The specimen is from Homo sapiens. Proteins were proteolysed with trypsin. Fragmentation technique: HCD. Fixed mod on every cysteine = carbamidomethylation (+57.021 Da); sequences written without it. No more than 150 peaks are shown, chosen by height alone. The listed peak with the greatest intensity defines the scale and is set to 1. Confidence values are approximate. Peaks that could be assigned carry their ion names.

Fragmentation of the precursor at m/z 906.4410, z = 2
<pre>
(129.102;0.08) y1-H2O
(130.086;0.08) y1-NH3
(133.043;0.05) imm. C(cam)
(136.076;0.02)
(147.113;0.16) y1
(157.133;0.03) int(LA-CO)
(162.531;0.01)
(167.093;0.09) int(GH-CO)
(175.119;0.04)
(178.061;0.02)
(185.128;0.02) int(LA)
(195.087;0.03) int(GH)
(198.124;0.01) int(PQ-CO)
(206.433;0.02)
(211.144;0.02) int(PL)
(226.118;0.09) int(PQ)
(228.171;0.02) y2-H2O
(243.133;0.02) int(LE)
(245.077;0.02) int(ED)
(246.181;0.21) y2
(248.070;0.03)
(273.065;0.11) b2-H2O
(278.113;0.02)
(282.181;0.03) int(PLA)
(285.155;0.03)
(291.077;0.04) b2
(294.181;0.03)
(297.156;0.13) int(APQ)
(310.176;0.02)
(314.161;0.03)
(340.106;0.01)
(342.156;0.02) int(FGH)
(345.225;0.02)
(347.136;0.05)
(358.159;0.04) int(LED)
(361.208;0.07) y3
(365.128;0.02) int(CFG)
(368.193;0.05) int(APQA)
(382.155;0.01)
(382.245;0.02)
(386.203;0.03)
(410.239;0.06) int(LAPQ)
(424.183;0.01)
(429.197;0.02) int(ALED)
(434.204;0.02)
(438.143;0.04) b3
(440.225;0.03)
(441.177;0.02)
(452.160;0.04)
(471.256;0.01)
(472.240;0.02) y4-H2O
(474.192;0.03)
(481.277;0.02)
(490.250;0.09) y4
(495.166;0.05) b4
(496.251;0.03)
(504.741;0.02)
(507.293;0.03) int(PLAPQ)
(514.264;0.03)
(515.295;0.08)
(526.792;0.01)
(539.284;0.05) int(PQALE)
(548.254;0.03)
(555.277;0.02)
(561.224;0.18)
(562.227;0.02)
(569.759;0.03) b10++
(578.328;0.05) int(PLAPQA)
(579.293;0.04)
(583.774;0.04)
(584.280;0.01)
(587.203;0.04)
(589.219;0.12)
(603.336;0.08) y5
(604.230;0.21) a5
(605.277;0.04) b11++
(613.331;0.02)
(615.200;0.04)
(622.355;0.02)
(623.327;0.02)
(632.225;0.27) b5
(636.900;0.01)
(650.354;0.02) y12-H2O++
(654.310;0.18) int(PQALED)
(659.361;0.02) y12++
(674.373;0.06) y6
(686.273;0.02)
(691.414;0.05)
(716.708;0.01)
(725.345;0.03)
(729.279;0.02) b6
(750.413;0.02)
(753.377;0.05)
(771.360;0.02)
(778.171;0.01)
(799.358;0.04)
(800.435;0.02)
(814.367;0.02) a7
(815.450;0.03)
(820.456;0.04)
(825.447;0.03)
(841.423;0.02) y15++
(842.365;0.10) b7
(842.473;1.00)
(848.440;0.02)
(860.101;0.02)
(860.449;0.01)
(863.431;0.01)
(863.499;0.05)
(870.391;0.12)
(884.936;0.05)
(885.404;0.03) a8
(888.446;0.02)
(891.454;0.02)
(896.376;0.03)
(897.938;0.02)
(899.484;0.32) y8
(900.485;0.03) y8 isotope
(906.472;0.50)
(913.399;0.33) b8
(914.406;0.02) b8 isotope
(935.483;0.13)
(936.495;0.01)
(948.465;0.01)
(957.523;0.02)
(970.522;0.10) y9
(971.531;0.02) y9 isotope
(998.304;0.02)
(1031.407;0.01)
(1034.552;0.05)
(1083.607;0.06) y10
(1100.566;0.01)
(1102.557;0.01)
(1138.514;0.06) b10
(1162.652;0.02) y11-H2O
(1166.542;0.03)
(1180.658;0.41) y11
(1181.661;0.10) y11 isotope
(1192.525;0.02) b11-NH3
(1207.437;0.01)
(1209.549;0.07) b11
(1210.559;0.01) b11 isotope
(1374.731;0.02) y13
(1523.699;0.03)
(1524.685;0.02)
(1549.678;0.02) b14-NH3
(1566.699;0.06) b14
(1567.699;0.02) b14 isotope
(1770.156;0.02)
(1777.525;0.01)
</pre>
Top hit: (+43.01)-SCFGHPLAPQALEDVK
Chance of being right: 99%
PTMs: carbamylation on the N-terminus
Calculated mass: 1810.8672 Da
Precursor mass error: +0.1 ppm
Bonds covered: 14 of 15
Source protein: Mitochondrial Rho GTPase 2 (RHOT2, Q8IXI1)
Residues: 215-230
Residues whose order the peaks leave open: P9-Q10